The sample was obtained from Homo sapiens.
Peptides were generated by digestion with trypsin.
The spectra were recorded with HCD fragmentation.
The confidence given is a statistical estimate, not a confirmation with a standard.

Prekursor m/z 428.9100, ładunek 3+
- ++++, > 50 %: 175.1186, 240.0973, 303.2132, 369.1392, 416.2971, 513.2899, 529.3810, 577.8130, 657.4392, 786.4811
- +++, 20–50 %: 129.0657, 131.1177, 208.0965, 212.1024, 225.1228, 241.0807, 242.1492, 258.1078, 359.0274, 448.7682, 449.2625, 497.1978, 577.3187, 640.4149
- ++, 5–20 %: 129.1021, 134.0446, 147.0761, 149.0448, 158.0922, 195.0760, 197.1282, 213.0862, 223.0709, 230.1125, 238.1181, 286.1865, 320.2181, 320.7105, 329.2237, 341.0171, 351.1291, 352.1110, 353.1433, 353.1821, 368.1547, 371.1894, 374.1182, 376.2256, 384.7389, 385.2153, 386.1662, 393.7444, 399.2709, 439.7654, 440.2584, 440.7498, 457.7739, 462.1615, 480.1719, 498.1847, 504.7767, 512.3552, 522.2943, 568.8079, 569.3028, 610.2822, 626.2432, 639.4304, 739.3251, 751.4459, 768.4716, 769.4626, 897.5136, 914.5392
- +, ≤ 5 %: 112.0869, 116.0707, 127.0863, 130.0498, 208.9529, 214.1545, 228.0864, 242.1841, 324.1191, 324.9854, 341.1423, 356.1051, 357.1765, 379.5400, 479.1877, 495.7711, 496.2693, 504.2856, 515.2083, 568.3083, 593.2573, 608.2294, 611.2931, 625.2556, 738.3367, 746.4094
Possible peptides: {"EEQLQQILKR": "strong, 90%"}
Elemental formula: C55H97N17O18 | Share of listed intensity explained: 36% | Bond coverage: 5 of 9 | Source protein: CDK-activating kinase assembly factor MAT1 (MNAT1, P51948) | Position in protein: 168-177 | Species: Homo sapiens | Observed mass: 1283.708 Da
Peak annotations:
mz,ion
112.09,Imm-R-NH3
158.09,y1-NH3
175.12,y1
241.08,b2-H2O
286.19,y2-NH3
303.21,y2
320.71,y5-NH3++
329.22,y5++
353.18,int(EQL-H2O)
369.14,b3-H2O
371.19,int(EQL)
384.74,y6-NH3++
399.27,y3-NH3
416.30,y3
512.36,y4-NH3
529.38,y4
610.28,b5-H2O
640.41,y5-NH3
657.44,y5
738.34,b6-H2O
739.33,b6-NH3
768.47,y6-NH3